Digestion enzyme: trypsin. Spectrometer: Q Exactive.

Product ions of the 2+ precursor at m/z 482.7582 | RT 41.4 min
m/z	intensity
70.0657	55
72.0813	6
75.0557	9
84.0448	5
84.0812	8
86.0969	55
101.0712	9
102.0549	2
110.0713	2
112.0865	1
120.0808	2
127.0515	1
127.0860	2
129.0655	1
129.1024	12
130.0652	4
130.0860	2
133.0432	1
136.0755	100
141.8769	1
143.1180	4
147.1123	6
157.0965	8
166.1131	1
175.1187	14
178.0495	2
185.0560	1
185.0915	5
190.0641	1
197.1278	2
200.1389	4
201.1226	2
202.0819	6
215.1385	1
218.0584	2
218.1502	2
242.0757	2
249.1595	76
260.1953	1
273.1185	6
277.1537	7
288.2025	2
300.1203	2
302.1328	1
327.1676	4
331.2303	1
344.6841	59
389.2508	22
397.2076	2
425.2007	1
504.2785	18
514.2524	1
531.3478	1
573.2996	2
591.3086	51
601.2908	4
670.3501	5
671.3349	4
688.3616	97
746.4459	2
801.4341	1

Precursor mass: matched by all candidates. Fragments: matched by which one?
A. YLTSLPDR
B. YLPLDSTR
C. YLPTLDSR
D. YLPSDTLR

D, sequence YLPSDTLR. Ion matches (b and y): 5 for A, 6 for B, 6 for C and 8 for D.

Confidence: 0.99
Fragment annotation:
| m/z | ion |
|---|---|
| 70.07 | imm(P) |
| 86.10 | imm(L/I) |
| 112.09 | imm(R-NH3) |
| 136.08 | imm(Y) |
| 157.10 | int(PS-CO) |
| 175.12 | y1 |
| 185.09 | int(PS) |
| 197.13 | int(TL-H2O) |
| 215.14 | int(TL) |
| 249.16 | a2 |
| 277.15 | b2 |
| 288.20 | y2 |
| 300.12 | int(PSD) |
| 344.68 | y6^2 |
| 389.25 | y3 |
| 504.28 | y4 |
| 514.25 | int(PSDTL) |
| 573.30 | y5-H2O |
| 591.31 | y5 |
| 670.35 | y6-H2O |
| 671.33 | y6-NH3 |
| 688.36 | y6 |